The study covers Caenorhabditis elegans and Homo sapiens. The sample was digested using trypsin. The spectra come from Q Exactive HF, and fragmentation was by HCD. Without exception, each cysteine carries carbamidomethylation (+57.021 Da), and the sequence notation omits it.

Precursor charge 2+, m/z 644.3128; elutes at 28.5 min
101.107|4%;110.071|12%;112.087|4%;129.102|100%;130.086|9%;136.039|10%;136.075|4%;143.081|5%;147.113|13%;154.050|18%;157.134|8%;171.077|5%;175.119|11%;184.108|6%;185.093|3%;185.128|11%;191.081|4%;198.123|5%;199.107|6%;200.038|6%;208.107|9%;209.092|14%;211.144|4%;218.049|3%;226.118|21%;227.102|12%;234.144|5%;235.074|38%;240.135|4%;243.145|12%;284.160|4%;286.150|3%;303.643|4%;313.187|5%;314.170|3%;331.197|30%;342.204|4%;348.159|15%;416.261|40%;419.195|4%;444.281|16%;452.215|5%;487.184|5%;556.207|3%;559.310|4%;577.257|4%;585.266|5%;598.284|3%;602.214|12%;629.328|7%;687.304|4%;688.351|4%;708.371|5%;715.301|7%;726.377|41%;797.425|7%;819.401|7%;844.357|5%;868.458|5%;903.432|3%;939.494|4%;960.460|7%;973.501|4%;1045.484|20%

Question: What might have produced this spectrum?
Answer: KNPEMEDLPSK
Estimated confidence: 0.99

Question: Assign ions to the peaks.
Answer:
m/z 147.11: y_1
m/z 234.14: y_2
m/z 331.20: y_3
m/z 444.28: y_4
m/z 559.31: y_5
m/z 688.35: y_6
m/z 1045.48: y_9
m/z 243.15: b_2
m/z 844.36: b_7
m/z 129.10: y_1-H2O
m/z 130.09: y_1-NH3
m/z 313.19: y_3-H2O
m/z 314.17: y_3-NH3
m/z 226.12: b_2-NH3
m/z 452.22: b_4-NH3
m/z 101.11: a_1
m/z 487.18: int(PEME)
m/z 602.21: int(PEMED)